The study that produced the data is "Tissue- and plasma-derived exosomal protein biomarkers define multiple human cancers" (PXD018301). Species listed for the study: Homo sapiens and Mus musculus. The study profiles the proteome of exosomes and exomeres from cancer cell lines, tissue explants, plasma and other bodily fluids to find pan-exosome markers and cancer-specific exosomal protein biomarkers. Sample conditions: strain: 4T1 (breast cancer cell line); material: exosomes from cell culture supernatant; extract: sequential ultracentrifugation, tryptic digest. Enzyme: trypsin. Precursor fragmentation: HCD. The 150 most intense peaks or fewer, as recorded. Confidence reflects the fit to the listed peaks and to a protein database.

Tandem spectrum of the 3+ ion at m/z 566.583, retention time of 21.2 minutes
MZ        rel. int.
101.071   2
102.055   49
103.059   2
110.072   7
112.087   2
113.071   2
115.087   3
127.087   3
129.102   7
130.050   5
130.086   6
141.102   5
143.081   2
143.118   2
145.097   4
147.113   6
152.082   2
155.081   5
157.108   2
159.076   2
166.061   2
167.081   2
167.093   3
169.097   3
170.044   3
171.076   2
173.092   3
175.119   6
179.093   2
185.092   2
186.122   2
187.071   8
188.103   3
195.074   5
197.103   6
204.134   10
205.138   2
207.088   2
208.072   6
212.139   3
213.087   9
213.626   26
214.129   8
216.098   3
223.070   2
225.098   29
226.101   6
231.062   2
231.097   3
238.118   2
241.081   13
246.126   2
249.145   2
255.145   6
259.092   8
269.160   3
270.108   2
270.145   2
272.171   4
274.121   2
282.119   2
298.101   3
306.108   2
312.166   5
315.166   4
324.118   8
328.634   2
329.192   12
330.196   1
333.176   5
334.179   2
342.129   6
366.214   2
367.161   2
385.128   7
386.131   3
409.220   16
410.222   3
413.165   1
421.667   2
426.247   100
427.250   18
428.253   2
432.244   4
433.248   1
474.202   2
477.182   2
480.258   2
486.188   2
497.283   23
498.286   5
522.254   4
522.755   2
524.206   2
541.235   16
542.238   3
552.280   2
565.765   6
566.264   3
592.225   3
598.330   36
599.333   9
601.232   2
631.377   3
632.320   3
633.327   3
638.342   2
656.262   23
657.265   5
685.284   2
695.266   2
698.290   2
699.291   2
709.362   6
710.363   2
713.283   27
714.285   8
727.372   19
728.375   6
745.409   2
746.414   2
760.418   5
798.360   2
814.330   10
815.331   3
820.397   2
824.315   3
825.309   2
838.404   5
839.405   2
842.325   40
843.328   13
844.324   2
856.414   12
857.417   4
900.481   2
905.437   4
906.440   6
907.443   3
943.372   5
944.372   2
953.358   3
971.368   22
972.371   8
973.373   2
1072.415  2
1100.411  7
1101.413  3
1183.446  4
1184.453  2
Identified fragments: y1 (175.119) | y2 (272.171) | y3 (329.192) | y4 (426.247) | y4^2 (213.626) | y5 (497.283) | y5^2 (249.145) | y6 (598.330) | y7 (727.372) | y8 (856.414) | b5 (541.235) | b6 (656.262) | b6^2 (328.634) | b7 (713.283) | b8 (842.325) | b8^2 (421.667) | b9 (971.368) | b9^2 (486.188) | b10 (1100.411) | b11^2 (601.232) | b13^2 (685.284) | y1-H2O (157.108) | y2-NH3 (255.145) | y3-NH3 (312.166) | y4-NH3 (409.220) | y5-NH3 (480.258) | y7-H2O (709.362) | y8-H2O (838.404) | b2-NH3 (197.103) | b5-NH3 (524.206) | b7-H2O (695.266) | b8-H2O (824.315) | b9-H2O (953.358) | b9-H2O^2 (477.182) | b11-H2O (1183.446) | b11-H2O^2 (592.225) | a8 (814.330) | a9 (943.372) | a10 (1072.415) | int(GP-CO) (127.087) | int(AP-CO) (141.102) | int(TA-CO) (145.097) | int(GP) (155.081) | int(GE-CO) (159.076) | int(AP) (169.097) | int(TA) (173.092) | int(PD-CO) (185.092) | int(GE) (187.071) | int(PD) (213.087) | int(DD) (231.062) | int(ET) (231.097) | int(EE-H2O) (241.081) | int(EE) (259.092) | int(GPD) (270.108) | int(TAP) (270.145) | E immonium (102.055) | R-NH3 immonium (112.087) | E immonium+i (103.059) | y4^2+i (214.129) | y3+i (330.196) | y4-NH3+i (410.222) | y4+i (427.250) | y4+2i (428.253) | y5+i (498.286) | b5+i (542.238) | y6+i (599.333) | b6+i (657.265) | y7-H2O+i (710.363) | b7+i (714.285) | y7+i (728.375) | a8+i (815.331) | y8-H2O+i (839.405) | b8+i (843.328) | b8+2i (844.324) | y8+i (857.417) | a9+i (944.372) | b9+i (972.371) | b9+2i (973.373) | b10+i (1101.413) | b11-H2O+i (1184.453)
Suggested sequence: RGPDDDGEEETAPGPR
Certainty: 0.99
Monoisotopic mass: 1696.7289 Da
Explained intensity: 74%
Backbone bonds with an ion: 11 of 15
Protein: Protein tweety homolog 3 (Ttyh3, Q6P5F7)
Residues: 417-432
Neutral mass: 1696.727 Da